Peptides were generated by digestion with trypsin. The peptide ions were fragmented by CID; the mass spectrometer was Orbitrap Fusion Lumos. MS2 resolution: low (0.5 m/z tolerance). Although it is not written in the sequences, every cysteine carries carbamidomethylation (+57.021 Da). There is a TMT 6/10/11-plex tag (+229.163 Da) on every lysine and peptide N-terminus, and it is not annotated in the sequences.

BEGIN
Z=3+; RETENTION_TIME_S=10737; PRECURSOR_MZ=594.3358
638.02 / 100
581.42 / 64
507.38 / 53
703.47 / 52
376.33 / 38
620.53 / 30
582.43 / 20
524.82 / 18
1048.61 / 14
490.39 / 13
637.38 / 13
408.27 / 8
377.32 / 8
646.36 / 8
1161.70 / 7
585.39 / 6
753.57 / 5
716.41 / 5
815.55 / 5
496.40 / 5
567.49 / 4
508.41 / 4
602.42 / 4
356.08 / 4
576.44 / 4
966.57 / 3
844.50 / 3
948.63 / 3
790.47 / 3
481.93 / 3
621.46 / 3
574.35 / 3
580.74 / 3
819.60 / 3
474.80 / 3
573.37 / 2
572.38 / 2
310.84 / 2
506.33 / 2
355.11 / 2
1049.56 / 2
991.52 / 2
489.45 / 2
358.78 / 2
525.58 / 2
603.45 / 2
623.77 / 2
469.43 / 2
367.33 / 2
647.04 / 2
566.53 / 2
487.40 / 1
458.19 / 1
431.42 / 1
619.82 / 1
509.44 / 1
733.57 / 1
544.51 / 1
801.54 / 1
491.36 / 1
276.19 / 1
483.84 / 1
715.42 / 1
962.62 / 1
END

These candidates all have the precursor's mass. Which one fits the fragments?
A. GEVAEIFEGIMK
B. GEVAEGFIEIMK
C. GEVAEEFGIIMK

Choose C, GEVAEEFGIIMK.

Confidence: confident, 99%
Peak assignments: 310.84 y3(2+), 376.33 y1, 377.32 y1 M+1, 490.39 y2-NH3, 491.36 y2-NH3 M+1, 496.40 b7(2+), 507.38 y2, 508.41 y2 M+1, 524.82 b8(2+), 572.38 b9-H2O(2+), 581.42 b9(2+), 602.42 y3-H2O, 603.45 y3-H2O M+1, 620.53 y3, 621.46 y3 M+1, 638.02 b10(2+), 703.47 b11(2+), 790.47 y5, 844.50 b6, 1048.61 b8, 1049.56 b8 M+1, 1161.70 b9